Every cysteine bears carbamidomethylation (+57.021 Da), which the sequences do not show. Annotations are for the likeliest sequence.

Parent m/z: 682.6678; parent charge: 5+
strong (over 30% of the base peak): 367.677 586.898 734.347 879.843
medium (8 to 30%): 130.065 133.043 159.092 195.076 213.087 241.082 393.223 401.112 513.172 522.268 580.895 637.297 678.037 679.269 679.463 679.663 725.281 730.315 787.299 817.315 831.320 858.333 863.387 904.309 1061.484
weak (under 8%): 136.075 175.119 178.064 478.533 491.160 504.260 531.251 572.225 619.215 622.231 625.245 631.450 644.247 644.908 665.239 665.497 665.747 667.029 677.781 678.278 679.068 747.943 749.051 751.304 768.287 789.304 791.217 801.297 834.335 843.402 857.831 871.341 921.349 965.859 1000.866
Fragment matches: 175.119 -> y1, 393.223 -> y3, 522.268 -> y4, 637.297 -> y5, 734.347 -> y6, 367.677 -> y6^2, 863.387 -> y7, 1061.484 -> y9, 531.251 -> y9^2, 751.304 -> y12^2, 831.320 -> y13^2, 879.843 -> y14^2, 965.859 -> y16^2, 504.260 -> y4-H2O, 871.341 -> y14-NH3^2, 241.082 -> b2-NH3, 401.112 -> b3-NH3, 791.217 -> b6-H2O, 904.309 -> b7-H2O, 817.315 -> b14-H2O^2, 679.068 -> p-H2O^5, 679.269 -> p-NH3^5, 213.087 -> DP internal, 133.043 -> imm(C(cam)), 159.092 -> imm(W)
Likeliest peptide: QECCCALKGEGWGDPCELCPTEPDEAFR, carrying a calcium ion in place of two protons (+37.947 Da) at an undetermined site - 40%
Observed mass: 3408.303 Da

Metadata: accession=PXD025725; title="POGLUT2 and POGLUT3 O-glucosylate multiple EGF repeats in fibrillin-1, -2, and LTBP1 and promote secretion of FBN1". Sample species: Homo sapiens. Sample details: strain: HEK293T; material: recombinant protein purified from conditioned medium; genotype: wild type; protein: FBN1 C-terminal fragment. Cleavage enzyme: trypsin. The fragmentation method was HCD, and the measurements were made on Q Exactive.